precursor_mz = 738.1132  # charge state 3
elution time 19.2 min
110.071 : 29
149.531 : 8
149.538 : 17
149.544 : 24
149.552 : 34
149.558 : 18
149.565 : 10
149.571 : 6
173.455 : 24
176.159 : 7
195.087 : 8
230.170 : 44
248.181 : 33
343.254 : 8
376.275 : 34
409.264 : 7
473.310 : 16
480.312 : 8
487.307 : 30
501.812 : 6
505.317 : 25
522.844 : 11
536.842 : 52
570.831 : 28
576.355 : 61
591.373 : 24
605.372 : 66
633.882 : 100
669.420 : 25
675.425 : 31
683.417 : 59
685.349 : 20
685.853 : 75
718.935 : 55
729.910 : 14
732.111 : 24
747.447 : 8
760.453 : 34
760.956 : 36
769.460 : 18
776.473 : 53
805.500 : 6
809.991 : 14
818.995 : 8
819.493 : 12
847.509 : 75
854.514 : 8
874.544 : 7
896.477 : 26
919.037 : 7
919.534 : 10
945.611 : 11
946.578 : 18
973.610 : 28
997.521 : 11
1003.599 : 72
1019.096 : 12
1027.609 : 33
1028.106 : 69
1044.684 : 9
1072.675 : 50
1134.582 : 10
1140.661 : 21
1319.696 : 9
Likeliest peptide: (tmt)-TK(tmt)EGVVHGVATVAEK(tmt) [almost certain, 99%]
Calculated mass: 2211.3196 Da
Explained intensity: 67%
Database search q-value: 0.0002
Organism: Homo sapiens
Neutral mass: 2211.318 Da
Order taken from the database: T1-E3
Identified fragments: [(110.071, "immonium H"), (195.087, "int. HG"), (230.170, "cleaved tag"), (376.275, "y1"), (409.264, "b3^2+"), (487.307, "b5^2+"), (505.317, "y2"), (536.842, "b6^2+"), (570.831, "y9^2+"), (576.355, "y3"), (605.372, "b7^2+"), (633.882, "b8^2+"), (675.425, "y4"), (683.417, "b9^2+"), (718.935, "b10^2+"), (732.111, "p-H2O^3+"), (760.453, "b11-H2O^2+"), (760.956, "b11-H2O^2+ isotope"), (769.460, "b11^2+"), (776.473, "y5"), (809.991, "b12-H2O^2+"), (818.995, "b12^2+"), (819.493, "b12^2+ isotope"), (847.509, "y6"), (854.514, "b13^2+"), (874.544, "b4"), (919.037, "b14^2+"), (919.534, "b14^2+ isotope"), (945.611, "a5"), (946.578, "y7"), (973.610, "b5"), (1003.599, "y8"), (1044.684, "a6"), (1072.675, "b6"), (1140.661, "y9")]

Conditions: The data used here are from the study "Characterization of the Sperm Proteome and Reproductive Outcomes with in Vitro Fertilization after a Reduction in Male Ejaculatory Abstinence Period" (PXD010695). The sample under study is from Homo sapiens. Sample details: material: sperm from semen; clinical group: normal. The sample was digested using trypsin. MS instrument: Orbitrap Fusion | fragmentation: HCD.